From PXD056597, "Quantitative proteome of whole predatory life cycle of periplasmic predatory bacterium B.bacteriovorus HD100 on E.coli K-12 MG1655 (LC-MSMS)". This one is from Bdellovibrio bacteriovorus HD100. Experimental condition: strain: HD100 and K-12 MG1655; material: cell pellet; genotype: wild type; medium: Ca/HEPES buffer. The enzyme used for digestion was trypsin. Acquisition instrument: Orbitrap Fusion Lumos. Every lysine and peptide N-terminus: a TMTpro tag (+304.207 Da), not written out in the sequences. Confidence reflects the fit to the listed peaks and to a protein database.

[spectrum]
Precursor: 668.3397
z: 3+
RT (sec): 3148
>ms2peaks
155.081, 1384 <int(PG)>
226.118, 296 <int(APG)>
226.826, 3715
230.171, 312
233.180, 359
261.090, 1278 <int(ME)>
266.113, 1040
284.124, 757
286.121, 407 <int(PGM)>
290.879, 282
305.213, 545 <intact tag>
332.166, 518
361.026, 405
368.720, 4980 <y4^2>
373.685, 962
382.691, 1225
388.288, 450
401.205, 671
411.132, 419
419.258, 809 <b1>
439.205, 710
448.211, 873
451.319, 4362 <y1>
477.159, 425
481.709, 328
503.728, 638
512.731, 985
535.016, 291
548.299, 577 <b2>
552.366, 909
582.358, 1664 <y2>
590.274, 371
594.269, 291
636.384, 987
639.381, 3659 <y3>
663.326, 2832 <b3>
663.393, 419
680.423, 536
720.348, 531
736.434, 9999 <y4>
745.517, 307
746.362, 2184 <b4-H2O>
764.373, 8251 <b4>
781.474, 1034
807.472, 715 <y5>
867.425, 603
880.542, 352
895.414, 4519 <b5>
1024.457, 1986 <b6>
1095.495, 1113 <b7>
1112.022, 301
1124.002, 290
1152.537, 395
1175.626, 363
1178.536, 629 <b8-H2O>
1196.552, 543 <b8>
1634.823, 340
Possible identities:
1. NEDTMEATAPGMK: firm, 99%
Chemical formula: C71[13C]14H141N17[15N]4O29S2
Calculated mass: 2001.9997 Da
Bonds covered: 12 of 12
Protein match: Uncharacterized protein (Bd0192, Q6MRA0)
Protein positions: 156-168
Species: Bdellovibrio bacteriovorus
Observed mass: 2001.997 Da
Residues whose order the peaks leave open: none